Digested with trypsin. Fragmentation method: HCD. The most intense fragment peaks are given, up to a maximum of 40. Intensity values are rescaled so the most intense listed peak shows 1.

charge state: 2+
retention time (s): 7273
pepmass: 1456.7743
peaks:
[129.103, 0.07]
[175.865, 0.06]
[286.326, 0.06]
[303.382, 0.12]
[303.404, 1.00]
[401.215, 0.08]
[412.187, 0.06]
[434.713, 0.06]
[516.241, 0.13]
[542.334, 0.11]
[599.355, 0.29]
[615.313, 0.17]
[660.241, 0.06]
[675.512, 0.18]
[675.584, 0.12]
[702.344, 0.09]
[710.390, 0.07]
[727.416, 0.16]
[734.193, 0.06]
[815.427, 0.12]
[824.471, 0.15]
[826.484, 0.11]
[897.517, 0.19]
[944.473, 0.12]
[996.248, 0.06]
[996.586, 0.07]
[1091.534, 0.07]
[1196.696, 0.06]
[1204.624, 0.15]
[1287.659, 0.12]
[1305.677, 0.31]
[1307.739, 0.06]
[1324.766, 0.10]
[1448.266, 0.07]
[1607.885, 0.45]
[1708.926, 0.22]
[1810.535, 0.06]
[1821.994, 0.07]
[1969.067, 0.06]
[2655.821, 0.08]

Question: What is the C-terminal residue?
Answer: Lysine (K)

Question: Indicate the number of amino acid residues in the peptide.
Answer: Length: 28 residues.

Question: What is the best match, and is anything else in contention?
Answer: SQGKDVSIEFLTPADQSLVAVQGPQVAK - almost certain

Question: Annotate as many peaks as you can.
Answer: y16 (1607.89) | b12 (1305.68) | y6 (599.36) | y17 (1708.93) | y9 (897.52) | b6 (615.31) | y7 (727.42) | b11 (1204.62) | b5 (516.24) | b9 (944.47) | b12-H2O (1287.66) | b8 (815.43) | y5 (542.33) | y8 (826.48) | y13 (1324.77) | b7 (702.34) | b4 (401.22) | b10 (1091.53) | y1-H2O (129.10) | y7-NH3 (710.39) | y10 (996.59) | y18 (1821.99) | parent-NH3++ (1448.27) | int. PADQ (412.19) | y12 (1196.70) | y13-NH3 (1307.74) | y19 (1969.07)

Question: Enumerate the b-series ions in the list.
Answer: b4, b5, b6, b7, b8, b9, b10, b11 and b12.

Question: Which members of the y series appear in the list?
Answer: y5, y6, y7, y8, y9, y10, y12, y13, y16, y17, y18 and y19.